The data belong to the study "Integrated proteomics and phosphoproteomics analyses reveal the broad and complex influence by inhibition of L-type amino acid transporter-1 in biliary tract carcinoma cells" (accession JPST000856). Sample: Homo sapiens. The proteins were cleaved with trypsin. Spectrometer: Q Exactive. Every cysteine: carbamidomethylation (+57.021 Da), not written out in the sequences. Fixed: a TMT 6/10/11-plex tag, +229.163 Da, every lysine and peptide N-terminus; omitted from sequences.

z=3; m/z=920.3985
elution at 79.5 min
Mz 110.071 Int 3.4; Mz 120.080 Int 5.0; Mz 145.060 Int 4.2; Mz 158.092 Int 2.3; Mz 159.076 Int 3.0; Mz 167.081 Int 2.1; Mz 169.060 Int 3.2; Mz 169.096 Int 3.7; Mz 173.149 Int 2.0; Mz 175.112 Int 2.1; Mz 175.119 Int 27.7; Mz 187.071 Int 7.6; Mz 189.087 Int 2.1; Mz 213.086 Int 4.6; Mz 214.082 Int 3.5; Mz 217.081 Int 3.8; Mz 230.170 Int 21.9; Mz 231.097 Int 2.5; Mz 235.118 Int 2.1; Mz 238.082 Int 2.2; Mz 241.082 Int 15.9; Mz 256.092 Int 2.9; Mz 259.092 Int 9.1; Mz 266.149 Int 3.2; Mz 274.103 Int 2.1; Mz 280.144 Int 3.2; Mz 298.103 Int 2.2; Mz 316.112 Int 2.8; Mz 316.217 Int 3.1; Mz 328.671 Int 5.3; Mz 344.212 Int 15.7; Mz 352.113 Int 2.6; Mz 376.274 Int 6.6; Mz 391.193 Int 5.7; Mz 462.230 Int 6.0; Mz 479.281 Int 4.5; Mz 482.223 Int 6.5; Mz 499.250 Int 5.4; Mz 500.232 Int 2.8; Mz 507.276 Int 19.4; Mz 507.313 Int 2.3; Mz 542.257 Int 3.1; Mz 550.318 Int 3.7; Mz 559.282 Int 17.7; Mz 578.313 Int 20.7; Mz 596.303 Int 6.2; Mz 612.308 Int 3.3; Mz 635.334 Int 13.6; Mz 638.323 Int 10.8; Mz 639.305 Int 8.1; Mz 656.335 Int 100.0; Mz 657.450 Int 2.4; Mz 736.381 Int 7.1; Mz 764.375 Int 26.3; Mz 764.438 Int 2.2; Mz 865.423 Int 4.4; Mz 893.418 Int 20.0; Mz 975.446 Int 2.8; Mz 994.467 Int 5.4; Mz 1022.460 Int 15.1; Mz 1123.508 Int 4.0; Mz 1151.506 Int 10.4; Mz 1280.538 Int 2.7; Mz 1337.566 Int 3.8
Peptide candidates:
1. NYAGEEEEEGSGSSEGFDPPATDR - secure
Modified residues: only the fixed ones
Monoisotopic mass: 2758.1681 Da
Explained intensity: 90%
Cleavages seen: 16 of 23
Protein: Y-box-binding protein 3 (YBX3, P16989)
Position in protein: 191-214
Species: Homo sapiens
Residues the ladder does not order: S11-E15, G16-D18, T22-D23
Explained peaks:
* 656.335 = y6
* 175.119 = y1
* 764.375 = b5
* 230.170 = intact tag
* 578.313 = b3
* 893.418 = b6
* 507.276 = b2
* 559.282 = y5
* 241.082 = internal EE-H2O
* 344.212 = b1
* 1022.460 = b7
* 635.334 = b4
* 638.323 = y6-H2O
* 1151.506 = b8
* 259.092 = internal EE
* 639.305 = y6-NH3
* 187.071 = internal GE
* 736.381 = a5
* 482.223 = internal PPATD
* 462.230 = y4
* 391.193 = y3
* 994.467 = a7
* 328.671 = y6 2+
* 120.080 = imm(F)
* 213.086 = internal DP
* 479.281 = a2
* 865.423 = a6
* 145.060 = internal GS
* 1123.508 = a8
* 1337.566 = b10
* 217.081 = internal SE
* 169.096 = internal PA
* 550.318 = a3
* 266.149 = internal PPA
* 169.060 = internal GE-H2O
* 280.144 = y5 2+
* 316.217 = a1
* 542.257 = y5-NH3
* 159.076 = internal GE-CO
* 256.092 = internal EGS-H2O
* 316.112 = internal GEE
* 975.446 = y9
* 1280.538 = b9
* 231.097 = internal EE-CO
* 158.092 = y1-NH3
* 298.103 = internal GEE-H2O
* 189.087 = internal SE-CO
* 274.103 = internal EGS